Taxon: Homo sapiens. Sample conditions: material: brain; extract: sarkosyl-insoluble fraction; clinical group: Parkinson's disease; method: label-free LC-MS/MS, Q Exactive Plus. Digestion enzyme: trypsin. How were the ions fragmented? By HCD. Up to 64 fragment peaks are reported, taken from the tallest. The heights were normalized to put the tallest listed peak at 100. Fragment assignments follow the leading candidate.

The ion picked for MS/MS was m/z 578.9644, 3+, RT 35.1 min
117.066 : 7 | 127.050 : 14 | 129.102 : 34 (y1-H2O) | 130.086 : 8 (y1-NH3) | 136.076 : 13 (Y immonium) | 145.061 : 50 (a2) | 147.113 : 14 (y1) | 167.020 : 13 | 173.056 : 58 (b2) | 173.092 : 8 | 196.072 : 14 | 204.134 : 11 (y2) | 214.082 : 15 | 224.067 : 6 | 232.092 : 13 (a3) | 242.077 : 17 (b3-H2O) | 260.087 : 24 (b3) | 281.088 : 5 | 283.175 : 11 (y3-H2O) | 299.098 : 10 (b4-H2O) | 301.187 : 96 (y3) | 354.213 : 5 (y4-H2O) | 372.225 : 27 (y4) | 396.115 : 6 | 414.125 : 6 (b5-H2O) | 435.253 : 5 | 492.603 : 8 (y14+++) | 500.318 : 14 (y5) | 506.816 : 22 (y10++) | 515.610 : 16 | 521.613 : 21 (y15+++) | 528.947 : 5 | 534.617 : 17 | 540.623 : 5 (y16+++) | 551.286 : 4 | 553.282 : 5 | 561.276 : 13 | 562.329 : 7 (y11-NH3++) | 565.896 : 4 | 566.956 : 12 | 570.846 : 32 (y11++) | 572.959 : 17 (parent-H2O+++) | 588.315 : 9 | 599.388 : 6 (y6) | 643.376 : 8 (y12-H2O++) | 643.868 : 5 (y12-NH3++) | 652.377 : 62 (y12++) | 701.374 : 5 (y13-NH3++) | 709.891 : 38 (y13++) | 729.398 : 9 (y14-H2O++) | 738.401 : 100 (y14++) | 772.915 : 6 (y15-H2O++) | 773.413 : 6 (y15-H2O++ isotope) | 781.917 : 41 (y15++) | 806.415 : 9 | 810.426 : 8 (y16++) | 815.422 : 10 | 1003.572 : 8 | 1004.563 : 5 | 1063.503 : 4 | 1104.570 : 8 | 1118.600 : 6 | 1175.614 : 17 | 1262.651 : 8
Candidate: DGSGDYQSRGLVKAPGK (prob. 0.99)
PTMs: none
Calculated monoisotopic mass: 1733.8697 Da
Error: +1.0 ppm
Intensity explained: 76%
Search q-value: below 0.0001
Protein match: Misshapen-like kinase 1 (MINK1, Q8N4C8)
Observed mass: 1733.871 Da
Order not shown by the fragments: S8-L11